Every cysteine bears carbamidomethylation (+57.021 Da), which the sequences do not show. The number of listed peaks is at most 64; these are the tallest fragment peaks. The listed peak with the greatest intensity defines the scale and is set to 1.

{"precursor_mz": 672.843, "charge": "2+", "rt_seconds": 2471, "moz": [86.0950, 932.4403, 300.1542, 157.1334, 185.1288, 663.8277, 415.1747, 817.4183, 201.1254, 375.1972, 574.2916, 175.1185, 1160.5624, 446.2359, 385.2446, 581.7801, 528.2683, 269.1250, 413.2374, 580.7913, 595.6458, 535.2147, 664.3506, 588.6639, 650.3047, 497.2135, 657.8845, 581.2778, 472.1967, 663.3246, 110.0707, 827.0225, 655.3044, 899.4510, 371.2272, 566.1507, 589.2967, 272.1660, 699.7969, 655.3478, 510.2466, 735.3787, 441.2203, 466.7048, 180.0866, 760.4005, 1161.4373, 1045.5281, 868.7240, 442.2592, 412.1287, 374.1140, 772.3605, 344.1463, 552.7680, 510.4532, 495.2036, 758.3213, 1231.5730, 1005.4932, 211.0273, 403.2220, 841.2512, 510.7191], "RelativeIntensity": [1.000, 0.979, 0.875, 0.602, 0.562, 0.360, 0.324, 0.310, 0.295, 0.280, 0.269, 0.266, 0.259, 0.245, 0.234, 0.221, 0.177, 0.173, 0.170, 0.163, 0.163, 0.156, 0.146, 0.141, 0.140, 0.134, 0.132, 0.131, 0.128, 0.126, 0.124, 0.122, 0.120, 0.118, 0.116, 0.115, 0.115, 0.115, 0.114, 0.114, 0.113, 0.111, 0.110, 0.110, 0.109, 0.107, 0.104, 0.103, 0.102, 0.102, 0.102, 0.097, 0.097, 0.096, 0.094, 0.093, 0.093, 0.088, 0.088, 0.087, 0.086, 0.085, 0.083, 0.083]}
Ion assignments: 175.1185 -> y1 +R, 375.1972 -> y3 +AE, 446.2359 -> y4 +A, 574.2916 -> y5 +Q, 760.4005 -> y7 +SV, 817.4183 -> y8 +G, 932.4403 -> y9 +D, 1045.5281 -> y10 +I, 1160.5624 -> y11 +D, 580.7913 -> y11++, 1231.5730 -> y12 +A, 185.1288 -> b2 +LA, 300.1542 -> b3 +D, 413.2374 -> b4 +I, 528.2683 -> b5 +D, 899.4510 -> b9, 655.3478 -> y6-H2O, 510.2466 -> b5-H2O, 157.1334 -> a2, 385.2446 -> a4, 663.8277 -> prec-H2O++, 344.1463 -> int DID, 86.0950 -> imm(L/I)
Interpretation: LADIDGSVQAAER
Probability: 99%
Modifications: none | Elemental formula: C55H93N17O22 | Calculated monoisotopic mass: 1343.6681 Da | Explained intensity: 59% | Bond coverage: 10 of 12 | Protein match: Triosephosphate isomerase (tpiA, I3R4B5) | Species: Haloferax mediterranei

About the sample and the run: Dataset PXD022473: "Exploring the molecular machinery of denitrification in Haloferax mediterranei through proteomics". The material is from Haloferax mediterranei ATCC 33500. Proteins were subjected to digestion with trypsin. Fragmentation by CID.